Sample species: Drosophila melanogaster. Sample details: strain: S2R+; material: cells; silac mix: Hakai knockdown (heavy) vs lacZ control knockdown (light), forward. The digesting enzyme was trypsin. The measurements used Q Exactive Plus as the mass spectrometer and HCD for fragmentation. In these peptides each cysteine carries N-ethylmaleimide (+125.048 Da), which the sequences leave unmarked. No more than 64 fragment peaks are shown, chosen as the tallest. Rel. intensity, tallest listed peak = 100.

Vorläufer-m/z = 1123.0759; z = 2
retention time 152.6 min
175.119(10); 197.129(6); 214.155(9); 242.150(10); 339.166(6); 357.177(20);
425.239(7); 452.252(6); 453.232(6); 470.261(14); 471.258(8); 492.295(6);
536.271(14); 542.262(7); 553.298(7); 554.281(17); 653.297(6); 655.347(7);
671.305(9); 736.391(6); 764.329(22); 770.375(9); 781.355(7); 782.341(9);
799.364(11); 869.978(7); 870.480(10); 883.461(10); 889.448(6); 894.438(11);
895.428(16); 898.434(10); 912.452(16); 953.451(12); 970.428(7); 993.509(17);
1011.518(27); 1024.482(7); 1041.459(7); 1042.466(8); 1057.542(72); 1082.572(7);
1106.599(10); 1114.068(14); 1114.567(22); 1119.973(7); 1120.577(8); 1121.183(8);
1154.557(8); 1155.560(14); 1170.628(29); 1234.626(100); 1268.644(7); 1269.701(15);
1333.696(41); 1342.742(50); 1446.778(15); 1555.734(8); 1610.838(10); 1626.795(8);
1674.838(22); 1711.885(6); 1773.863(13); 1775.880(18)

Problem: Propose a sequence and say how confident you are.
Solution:
  QLDLTCLVLPAGM[Oxidation]EQGFLR [near certain, 99%]

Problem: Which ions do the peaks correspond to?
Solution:
m/z 175.119: y1
m/z 492.295: y4
m/z 953.451: y8
m/z 1024.482: y9
m/z 1234.626: y11
m/z 1333.696: y12
m/z 1446.778: y13
m/z 1674.838: y14
m/z 1775.880: y15
m/z 242.150: b2
m/z 357.177: b3
m/z 470.261: b4
m/z 799.364: b6
m/z 912.452: b7
m/z 1011.518: b8
m/z 889.448: y8-CH4SO
m/z 1057.542: y10-CH4SO
m/z 1170.628: y11-CH4SO
m/z 1269.701: y12-CH4SO
m/z 1610.838: y14-CH4SO
m/z 1711.885: y15-CH4SO
m/z 339.166: b3-H2O
m/z 452.252: b4-H2O
m/z 453.232: b4-NH3
m/z 553.298: b5-H2O
m/z 554.281: b5-NH3
m/z 781.355: b6-H2O
m/z 782.341: b6-NH3
m/z 894.438: b7-H2O
m/z 895.428: b7-NH3
m/z 993.509: b8-H2O
m/z 1106.599: b9-H2O
m/z 214.155: a2
m/z 1114.068: prec-H2O 2+
m/z 1114.567: prec-NH3 2+
m/z 542.262: int. TCLV